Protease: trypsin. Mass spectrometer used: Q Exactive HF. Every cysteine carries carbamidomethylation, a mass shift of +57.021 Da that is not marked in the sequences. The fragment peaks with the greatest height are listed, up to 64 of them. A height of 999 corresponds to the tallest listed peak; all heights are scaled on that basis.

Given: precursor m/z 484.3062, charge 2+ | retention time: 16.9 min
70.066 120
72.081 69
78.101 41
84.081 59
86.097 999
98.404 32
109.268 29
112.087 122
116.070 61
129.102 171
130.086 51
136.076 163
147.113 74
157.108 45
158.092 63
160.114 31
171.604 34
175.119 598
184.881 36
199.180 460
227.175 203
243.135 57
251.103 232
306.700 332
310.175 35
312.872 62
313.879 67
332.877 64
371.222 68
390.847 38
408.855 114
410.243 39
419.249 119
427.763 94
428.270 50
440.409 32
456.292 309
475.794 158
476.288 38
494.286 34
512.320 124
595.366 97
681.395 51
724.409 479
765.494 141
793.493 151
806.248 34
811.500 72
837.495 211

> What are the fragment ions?
70.066 -> P immonium, 86.097 -> L/I immonium, 112.087 -> R-NH3 immonium, 157.108 -> y1-H2O, 158.092 -> y1-NH3, 175.119 -> y1, 199.180 -> a2, 227.175 -> b2, 243.135 -> internal-LE, 306.700 -> y5++, 371.222 -> y6++, 419.249 -> y7-NH3++, 427.763 -> y7++, 456.292 -> y4, 475.794 -> prec-NH3++, 512.320 -> b4, 595.366 -> y5-NH3, 724.409 -> y6-NH3, 765.494 -> a7, 793.493 -> b7, 837.495 -> y7-NH3

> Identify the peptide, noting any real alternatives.
ILERPLAR (good, 95%)

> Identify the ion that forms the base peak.
The annotation at m/z 86.097 is L/I immonium, which stands for the immonium ion of leucine or isoleucine.

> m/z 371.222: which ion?
m/z 371.222 is identified as y6++, representing the last 6 residues (ERPLAR), charge 2+.

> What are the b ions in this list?
b2, b4 and b7.

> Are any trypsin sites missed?
None were missed.